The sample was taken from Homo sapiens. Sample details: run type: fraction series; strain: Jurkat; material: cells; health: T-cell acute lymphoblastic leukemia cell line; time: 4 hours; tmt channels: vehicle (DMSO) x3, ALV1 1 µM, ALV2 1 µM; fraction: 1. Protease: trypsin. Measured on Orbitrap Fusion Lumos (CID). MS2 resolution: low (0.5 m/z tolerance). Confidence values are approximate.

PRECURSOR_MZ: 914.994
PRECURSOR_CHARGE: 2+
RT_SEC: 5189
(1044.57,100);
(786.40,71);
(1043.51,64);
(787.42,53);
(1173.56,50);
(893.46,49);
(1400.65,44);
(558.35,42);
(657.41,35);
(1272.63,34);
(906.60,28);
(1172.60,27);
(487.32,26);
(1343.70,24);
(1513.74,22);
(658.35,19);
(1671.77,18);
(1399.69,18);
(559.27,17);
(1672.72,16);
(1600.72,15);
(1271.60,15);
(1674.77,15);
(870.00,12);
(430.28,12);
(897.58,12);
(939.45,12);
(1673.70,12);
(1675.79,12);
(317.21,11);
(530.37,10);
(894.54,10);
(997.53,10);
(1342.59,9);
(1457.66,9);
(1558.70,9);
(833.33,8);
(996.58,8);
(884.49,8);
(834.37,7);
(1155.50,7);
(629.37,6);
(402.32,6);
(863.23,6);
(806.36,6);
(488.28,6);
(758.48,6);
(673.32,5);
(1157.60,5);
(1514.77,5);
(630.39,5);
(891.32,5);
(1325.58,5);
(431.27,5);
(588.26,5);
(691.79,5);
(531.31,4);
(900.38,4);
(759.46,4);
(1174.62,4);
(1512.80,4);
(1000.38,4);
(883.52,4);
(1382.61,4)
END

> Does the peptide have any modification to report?
Yes. To be listed: a TMT 6/10/11-plex tag on the N-terminus and carbamidomethylation on C9.

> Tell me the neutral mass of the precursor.
Using (m/z − 1.00728) × 2, the mass is 1827.973 Da.

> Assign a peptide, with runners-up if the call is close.
#1 [TMT6plex]-SLGAVEPIC[Carbamidomethyl]SVNTPR | 0.99

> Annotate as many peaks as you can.
317.21 → b1
402.32 → a2
430.28 → b2
431.27 → b2 isotope
487.32 → b3 or y4
530.37 → a4
558.35 → b4
559.27 → b4 isotope
629.37 → a5
657.41 → b5
658.35 → b5 isotope
673.32 → y6
758.48 → a6
786.40 → b6
833.33 → y7
883.52 → b7
996.58 → b8
1043.51 → y9
1155.50 → y10-NH3
1172.60 → y10
1271.60 → y11
1325.58 → y12-NH3
1342.59 → y12
1382.61 → y13-NH3
1399.69 → y13
1512.80 → y14

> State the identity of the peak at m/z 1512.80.
Identity of m/z 1512.80: y14 - the last 14 residues (LGAVEPICSVNTPR), charge 1+.

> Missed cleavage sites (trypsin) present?
None were missed.

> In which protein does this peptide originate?
Tyrosine-protein phosphatase non-receptor type 7 (PTPN7, P35236), residues 54 to 68.

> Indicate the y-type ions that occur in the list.
y6, y7, y9, y10, y11, y12, y13 and y14.